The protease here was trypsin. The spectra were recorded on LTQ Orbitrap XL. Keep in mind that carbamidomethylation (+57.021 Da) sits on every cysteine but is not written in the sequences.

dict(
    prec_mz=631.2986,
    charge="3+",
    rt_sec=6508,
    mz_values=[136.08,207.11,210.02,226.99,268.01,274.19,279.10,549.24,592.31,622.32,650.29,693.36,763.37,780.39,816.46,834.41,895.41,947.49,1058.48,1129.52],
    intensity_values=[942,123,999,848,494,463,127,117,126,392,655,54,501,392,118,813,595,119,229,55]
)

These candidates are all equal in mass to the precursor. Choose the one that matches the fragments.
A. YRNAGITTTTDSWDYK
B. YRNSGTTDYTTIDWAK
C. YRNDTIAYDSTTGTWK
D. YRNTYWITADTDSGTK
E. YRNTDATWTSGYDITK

C = YRNDTIAYDSTTGTWK. Looking at matched b and y ions, we get 0 for A, 0 for B, 10 for C, 1 for D and 1 for E.

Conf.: 99%
Annotation:
ion	m/z
immonium Y	136.08
int. YD	279.10
b_4	549.24
y_5	592.31
b_5	650.29
y_6	693.36
b_6	763.37
y_7	780.39
b_7	834.41
y_8	895.41
y_9	1058.48
y_10	1129.52